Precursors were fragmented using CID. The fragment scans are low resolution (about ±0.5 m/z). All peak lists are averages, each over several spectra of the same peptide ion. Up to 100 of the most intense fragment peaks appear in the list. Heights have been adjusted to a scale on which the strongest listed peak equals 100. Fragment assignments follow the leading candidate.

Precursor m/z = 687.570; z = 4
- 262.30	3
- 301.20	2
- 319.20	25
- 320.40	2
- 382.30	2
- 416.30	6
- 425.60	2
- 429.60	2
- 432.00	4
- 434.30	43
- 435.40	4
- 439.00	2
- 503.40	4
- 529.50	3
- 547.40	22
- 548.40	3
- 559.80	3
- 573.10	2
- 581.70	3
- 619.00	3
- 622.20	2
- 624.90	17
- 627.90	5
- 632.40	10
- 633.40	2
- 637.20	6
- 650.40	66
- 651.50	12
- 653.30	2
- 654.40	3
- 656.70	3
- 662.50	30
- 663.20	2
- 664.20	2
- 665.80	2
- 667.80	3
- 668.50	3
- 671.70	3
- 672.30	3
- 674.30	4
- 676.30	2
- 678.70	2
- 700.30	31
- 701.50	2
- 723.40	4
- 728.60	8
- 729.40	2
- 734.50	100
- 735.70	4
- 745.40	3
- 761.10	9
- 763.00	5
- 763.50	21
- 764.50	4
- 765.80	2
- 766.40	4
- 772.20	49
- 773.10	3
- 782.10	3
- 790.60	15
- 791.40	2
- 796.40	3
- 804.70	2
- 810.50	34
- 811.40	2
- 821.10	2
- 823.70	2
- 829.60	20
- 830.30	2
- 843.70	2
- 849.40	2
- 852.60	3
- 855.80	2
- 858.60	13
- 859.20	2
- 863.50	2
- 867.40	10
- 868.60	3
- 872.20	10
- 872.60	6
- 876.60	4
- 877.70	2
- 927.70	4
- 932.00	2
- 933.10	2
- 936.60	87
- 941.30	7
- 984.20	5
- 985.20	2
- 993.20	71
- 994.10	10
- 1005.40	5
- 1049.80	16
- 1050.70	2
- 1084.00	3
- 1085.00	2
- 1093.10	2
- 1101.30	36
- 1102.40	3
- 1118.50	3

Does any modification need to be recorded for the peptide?
No modification to report.

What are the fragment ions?
- 262.30: y2
- 319.20: y3
- 416.30: y4-H2O
- 434.30: y4
- 435.40: y4 iso1
- 547.40: y5
- 548.40: y5 iso1
- 624.90: b16+++
- 632.40: y6-H2O
- 633.40: y6-H2O iso1
- 650.40: y6
- 651.50: y6 iso1
- 662.50: b17+++
- 700.30: b18+++
- 734.50: b19+++
- 763.50: y7
- 764.50: y7 iso1
- 772.20: b20+++
- 790.60: b14++
- 796.40: b7
- 810.50: b21+++
- 829.60: b22+++
- 858.60: y8-H2O or b23+++
- 867.40: b8
- 868.60: b8 iso1
- 872.20: b15++
- 876.60: y8
- 877.70: y8 iso1
- 936.60: b16++
- 993.20: b17++
- 1049.80: b18++
- 1101.30: b19++

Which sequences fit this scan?
HTTVNENAPDQKDEYELLCLDGSR
P(correct): 99%

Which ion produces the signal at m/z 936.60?
What appears at m/z 936.60 is b16++, namely the first 16 residues (HTTVNENAPDQKDEYE), charge 2+.

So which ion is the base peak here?
The signal at m/z 734.50 is annotated b19+++: the first 19 residues (HTTVNENAPDQKDEYELLC), charge 3+.